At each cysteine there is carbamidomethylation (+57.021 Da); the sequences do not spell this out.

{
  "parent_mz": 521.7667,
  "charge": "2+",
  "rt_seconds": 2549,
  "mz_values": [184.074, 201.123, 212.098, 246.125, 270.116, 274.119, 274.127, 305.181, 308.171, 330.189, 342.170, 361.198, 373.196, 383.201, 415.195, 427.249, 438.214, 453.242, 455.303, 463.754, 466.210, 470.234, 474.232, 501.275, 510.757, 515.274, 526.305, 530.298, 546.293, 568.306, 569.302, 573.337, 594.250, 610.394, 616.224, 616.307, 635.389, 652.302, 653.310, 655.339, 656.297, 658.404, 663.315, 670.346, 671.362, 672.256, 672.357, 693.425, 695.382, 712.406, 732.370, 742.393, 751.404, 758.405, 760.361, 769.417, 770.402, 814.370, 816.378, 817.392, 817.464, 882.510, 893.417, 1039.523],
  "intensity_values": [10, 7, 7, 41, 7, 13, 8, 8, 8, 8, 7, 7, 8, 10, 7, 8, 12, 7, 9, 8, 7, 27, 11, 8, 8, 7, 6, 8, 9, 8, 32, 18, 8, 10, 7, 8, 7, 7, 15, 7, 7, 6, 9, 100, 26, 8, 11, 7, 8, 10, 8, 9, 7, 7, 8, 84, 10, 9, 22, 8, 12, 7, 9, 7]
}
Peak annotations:
- 270.116: y_3 +GGH
- 383.201: y_4 +I
- 470.234: y_5 +S
- 569.302: y_6 +V
- 670.346: y_7 +T
- 769.417: y_8 +V
- 882.510: y_9 +L
- 274.119: b_2 +CL
- 373.196: b_3 +V
- 474.232: b_4 +T
- 751.404: y_8-18
- 246.125: a_2
- 201.123: VT internal
Ranking:
* CLVTVSIGGH | 0.99
PTMs: only the fixed ones
Elemental formula: C44H75N13O14S
Monoisotopic mass: 1041.5277 Da
Precursor mass error: -8.5 ppm
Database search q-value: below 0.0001
Termini: one end was not made by the enzyme
Residues whose order the peaks leave open: G8-H10

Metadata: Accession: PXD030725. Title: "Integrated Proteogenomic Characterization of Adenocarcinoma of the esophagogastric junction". Species: Homo sapiens. Sample conditions: material: esophagogastric junction tissue. The proteins had been digested by trypsin. Mass spectrometer: autoflex.